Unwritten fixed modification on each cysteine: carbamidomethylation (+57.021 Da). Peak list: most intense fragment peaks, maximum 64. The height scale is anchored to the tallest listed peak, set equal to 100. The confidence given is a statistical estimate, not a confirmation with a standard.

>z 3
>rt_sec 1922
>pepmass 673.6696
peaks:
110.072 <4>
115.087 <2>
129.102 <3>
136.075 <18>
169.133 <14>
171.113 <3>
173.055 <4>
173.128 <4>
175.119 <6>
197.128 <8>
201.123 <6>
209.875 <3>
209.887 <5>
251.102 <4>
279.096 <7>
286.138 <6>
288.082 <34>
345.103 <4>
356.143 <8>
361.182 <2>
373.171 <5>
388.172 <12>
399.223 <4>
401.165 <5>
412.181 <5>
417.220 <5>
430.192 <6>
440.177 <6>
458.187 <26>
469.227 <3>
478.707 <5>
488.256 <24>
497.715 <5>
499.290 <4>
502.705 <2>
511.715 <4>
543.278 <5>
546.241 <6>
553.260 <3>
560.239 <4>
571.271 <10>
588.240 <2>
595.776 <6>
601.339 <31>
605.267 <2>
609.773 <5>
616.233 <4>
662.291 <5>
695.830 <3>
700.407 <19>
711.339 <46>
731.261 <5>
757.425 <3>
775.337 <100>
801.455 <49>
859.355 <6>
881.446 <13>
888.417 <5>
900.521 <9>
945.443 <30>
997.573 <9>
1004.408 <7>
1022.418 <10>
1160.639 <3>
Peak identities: y1 +R at 175.119, y3 +NQ at 417.220, y4 +A at 488.256, y5 +L at 601.339, y6 +V at 700.407, y7 +T at 801.455, y8 +V at 900.521, y9 +P at 997.573, y9++ at 499.290, y10 +Y at 1160.639, b2 +YD at 279.096, b5 +EAH at 616.233, b6 +D at 731.261, b7 +K at 859.355, b8 +Y at 1022.418, b8++ at 511.715, b9++ +P at 560.239, b10++ +V at 609.773, b8-H2O at 1004.408, b8-H2O++ at 502.705, a2 at 251.102, a5 at 588.240, imm(H) at 110.072, imm(Y) at 136.075
Top candidate: YDEAHDKYPVTVLANQR
ID confidence: 99%
Lower-ranked matches: none close
Theoretical neutral mass: 2017.9858 Da
Intensity explained: 36%
Cleavages seen: 12 of 16
From protein: ZP domain-containing protein-like isoform X1 (LOC116301747, A0A6P8IIX6)
Measured neutral mass: 2017.987 Da

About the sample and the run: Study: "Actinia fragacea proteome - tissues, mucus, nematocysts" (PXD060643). Species sampled: Actinia fragacea. Proteome survey of the sea anemone Actinia fragacea, comparing the venomous nematocyst extract with four tissues (acrorhagi, tentacles, mesenteric filaments, column) and mucus secretion. Nematocysts were isolated from pooled tentacles of specimen batches, and tissues and mucus were dissected from three specimens, to catalogue toxins, antimicrobial peptides and other bioactive proteins. Sample details: extract: SDT buffer protein extract, trypsin digest. The proteins underwent trypsin digestion. MS instrument: Q Exactive HF.